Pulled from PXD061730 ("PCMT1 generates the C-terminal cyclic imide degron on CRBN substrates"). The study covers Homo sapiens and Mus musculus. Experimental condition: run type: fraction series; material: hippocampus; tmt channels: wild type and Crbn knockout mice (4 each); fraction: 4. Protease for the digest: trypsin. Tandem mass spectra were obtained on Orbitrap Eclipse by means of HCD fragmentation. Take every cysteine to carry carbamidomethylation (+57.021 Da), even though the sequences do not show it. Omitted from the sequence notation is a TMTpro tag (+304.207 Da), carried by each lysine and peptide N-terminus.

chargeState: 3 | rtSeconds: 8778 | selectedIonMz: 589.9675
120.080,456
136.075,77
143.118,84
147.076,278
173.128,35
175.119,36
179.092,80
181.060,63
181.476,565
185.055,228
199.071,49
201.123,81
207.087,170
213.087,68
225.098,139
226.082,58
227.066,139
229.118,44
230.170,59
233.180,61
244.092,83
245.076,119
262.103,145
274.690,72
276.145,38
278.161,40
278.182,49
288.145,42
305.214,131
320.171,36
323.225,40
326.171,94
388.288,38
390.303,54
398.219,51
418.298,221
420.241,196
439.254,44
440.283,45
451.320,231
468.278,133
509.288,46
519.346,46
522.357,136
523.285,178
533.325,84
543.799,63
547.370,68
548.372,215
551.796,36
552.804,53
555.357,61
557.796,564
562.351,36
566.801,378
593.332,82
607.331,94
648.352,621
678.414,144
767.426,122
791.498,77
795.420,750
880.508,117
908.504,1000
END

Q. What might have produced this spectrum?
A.
  DLDFLHSVFQDQ | firm

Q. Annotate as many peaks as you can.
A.
908.504,b5
795.420,b4
648.352,b3
557.796,b7-H2O^2
120.080,immonium F
566.801,b7^2
147.076,y1
420.241,b1
523.285,b6^2
207.087,int(HS-H2O)
262.103,y2
225.098,int(HS)
305.214,intact tag
767.426,a4
245.076,y2-NH3
880.508,a5
607.331,b8-H2O^2
533.325,b2
244.092,y2-H2O
201.123,int(LD-CO)
398.219,int(FLH)
229.118,int(LD)

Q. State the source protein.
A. Peripheral plasma membrane protein CASK (CASK, O14936, Homo sapiens), residues 367 to 378 (shared; other genes: 1).

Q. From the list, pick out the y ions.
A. y1 and y2.

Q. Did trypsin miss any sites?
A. None present.

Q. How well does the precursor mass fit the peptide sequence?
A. The computed m/z is 589.9673; the error is therefore +0.4 ppm.